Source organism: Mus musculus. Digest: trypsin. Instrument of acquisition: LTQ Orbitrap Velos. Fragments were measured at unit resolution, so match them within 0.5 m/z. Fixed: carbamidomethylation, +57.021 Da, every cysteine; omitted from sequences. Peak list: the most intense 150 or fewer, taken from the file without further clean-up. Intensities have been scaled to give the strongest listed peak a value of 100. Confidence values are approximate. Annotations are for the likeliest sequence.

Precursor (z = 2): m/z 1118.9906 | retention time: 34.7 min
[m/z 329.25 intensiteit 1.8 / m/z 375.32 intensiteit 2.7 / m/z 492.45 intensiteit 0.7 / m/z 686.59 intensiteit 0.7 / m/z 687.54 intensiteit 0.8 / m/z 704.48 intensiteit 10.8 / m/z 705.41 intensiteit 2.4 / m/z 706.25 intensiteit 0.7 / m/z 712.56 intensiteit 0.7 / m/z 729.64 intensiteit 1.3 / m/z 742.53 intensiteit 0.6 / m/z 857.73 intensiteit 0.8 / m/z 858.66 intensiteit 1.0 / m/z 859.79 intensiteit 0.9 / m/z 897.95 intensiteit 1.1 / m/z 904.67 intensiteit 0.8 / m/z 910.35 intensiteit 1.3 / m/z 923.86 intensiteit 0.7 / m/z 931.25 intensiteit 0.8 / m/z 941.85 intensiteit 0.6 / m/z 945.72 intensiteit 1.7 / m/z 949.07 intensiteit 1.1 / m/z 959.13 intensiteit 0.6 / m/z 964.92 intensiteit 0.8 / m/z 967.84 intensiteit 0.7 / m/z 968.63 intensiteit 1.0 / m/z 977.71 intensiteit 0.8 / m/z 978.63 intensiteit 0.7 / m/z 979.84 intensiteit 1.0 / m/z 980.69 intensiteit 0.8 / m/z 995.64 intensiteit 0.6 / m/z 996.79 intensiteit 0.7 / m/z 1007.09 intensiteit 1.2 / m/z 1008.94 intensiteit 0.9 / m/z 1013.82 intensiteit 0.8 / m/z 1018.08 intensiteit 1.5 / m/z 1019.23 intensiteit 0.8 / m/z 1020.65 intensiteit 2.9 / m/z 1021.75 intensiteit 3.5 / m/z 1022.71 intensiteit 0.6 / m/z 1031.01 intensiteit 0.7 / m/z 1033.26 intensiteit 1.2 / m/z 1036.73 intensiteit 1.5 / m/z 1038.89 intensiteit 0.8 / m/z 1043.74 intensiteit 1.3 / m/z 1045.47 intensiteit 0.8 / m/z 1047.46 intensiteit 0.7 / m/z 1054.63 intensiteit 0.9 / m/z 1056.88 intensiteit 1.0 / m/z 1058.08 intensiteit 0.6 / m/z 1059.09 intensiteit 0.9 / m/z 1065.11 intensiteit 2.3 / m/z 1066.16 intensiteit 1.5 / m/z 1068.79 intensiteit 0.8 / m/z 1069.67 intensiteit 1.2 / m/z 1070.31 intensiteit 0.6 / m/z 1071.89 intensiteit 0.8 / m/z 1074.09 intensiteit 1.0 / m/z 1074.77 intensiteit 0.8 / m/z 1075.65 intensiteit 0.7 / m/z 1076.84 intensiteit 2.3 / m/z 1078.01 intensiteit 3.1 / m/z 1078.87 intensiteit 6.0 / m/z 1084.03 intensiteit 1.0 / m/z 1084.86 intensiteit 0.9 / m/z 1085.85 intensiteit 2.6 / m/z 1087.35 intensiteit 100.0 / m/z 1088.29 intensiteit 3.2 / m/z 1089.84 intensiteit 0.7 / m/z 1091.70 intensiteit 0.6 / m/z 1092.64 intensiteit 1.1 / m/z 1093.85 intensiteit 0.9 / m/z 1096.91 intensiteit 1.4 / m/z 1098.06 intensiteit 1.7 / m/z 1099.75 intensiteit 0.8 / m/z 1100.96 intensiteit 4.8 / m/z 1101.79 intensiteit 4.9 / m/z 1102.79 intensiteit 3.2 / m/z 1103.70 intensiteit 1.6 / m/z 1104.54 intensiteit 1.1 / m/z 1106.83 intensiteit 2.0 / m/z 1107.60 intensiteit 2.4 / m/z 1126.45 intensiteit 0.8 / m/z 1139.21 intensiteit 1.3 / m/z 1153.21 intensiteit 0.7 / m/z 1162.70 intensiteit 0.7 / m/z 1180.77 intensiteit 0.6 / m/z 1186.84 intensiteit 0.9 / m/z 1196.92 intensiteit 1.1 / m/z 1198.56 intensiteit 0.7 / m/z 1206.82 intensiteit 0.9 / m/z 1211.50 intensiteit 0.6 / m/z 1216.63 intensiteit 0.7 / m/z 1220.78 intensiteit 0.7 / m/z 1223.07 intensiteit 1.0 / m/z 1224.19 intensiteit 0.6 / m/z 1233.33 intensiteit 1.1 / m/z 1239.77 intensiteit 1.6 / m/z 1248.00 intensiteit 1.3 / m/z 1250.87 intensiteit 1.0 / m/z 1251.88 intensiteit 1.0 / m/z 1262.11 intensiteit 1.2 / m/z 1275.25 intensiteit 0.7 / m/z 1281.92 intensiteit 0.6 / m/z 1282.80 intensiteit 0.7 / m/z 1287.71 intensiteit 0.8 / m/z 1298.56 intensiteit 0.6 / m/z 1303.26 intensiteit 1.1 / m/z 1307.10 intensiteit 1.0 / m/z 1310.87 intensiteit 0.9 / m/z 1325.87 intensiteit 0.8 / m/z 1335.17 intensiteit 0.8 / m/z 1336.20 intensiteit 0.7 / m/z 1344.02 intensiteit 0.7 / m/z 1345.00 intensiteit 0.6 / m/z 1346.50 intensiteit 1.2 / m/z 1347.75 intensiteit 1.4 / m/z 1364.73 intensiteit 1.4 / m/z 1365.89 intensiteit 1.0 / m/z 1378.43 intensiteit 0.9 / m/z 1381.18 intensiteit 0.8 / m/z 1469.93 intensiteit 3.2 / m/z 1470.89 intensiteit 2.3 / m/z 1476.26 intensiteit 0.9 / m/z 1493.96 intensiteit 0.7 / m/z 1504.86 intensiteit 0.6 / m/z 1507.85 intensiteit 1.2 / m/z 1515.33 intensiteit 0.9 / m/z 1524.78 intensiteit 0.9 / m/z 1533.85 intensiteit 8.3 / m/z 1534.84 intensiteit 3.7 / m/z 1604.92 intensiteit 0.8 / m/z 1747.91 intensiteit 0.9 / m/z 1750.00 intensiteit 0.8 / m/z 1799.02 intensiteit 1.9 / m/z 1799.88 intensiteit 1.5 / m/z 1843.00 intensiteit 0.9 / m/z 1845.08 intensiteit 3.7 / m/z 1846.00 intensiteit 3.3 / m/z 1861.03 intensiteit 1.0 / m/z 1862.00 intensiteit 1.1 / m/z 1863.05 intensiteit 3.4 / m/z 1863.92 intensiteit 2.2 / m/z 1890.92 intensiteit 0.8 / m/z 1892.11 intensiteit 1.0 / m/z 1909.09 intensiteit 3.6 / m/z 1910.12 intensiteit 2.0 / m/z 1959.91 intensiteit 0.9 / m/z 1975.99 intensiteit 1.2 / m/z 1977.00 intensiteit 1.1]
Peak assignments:
y3 +SIR 375.32
y12 1533.85
y15 +YPD 1909.09
b6 704.48
b15 1863.05
b15-H2O 1845.08
b6 isotope 705.41
y12 isotope 1534.84
b15 isotope 1863.92
y15 isotope 1910.12
Best match: RGDYPDYQQWM[Oxidation]GFSDSIR (0.60)
Measured neutral mass: 2235.967 Da